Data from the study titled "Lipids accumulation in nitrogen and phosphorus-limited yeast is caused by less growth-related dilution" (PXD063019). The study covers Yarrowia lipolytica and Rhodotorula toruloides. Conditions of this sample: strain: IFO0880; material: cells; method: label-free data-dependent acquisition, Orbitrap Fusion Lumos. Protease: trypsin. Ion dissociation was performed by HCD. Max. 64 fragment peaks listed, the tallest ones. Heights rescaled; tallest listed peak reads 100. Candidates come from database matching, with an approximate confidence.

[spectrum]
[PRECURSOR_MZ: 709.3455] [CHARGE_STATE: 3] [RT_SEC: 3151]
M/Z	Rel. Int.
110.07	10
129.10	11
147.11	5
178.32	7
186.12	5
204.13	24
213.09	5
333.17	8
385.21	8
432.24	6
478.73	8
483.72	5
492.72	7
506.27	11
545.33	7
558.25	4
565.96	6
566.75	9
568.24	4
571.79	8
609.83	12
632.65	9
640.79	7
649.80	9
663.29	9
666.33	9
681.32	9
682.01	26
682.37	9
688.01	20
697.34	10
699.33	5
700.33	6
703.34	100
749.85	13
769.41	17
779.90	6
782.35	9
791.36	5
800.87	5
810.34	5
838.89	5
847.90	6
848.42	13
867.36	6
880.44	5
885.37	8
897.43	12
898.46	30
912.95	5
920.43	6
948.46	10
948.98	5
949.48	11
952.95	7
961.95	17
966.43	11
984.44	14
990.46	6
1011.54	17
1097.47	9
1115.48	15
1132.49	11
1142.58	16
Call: ETAEHIM[+15.9949]GVMIESHLVEGK
Assignment confidence: high
Molecular formula: C90H148N24O31S2
Calculated monoisotopic mass: 2125.0184 Da
Mass error: -1.7 ppm
Bonds covered: 16 of 18
Order not fixed by the main ion series: M7-G8, S13-H14
Matched peaks: immonium H = 110.07, y(1)-H2O = 129.10, y(1) = 147.11, y(2)-H2O = 186.12, y(2) = 204.13, b(2)-H2O = 213.09, y(3) = 333.17, y(7)^2 = 385.21, y(4) = 432.24, b(9)-H2O^2 = 483.72, b(9)^2 = 492.72, y(9)^2 = 506.27, y(5) = 545.33, b(10)^2 = 558.25, b(5) = 568.24, y(10)^2 = 571.79, y(17)^3 = 632.65, y(18)^3 = 666.33, b(6) = 681.32, prec-CH4SO^3 = 688.01, prec-H2O^3 = 703.34, y(7) = 769.41, y(14)^2 = 779.90, b(14)-H2O^2 = 782.35, b(14)^2 = 791.36, b(7)-H2O = 810.34, b(15)-H2O^2 = 838.89, b(15)^2 = 847.90, y(15)^2 = 848.42, b(8)-H2O = 867.36, y(8)-H2O = 880.44, b(8) = 885.37, b(16)^2 = 897.43, y(8) = 898.46, y(16)^2 = 912.95, y(17)^2 = 948.46, b(17)-H2O^2 = 952.95, b(17)^2 = 961.95, b(9)-H2O = 966.43, b(9) = 984.44, b(18)^2 = 990.46, y(9) = 1011.54, b(10)-H2O = 1097.47, b(10) = 1115.48, y(10) = 1142.58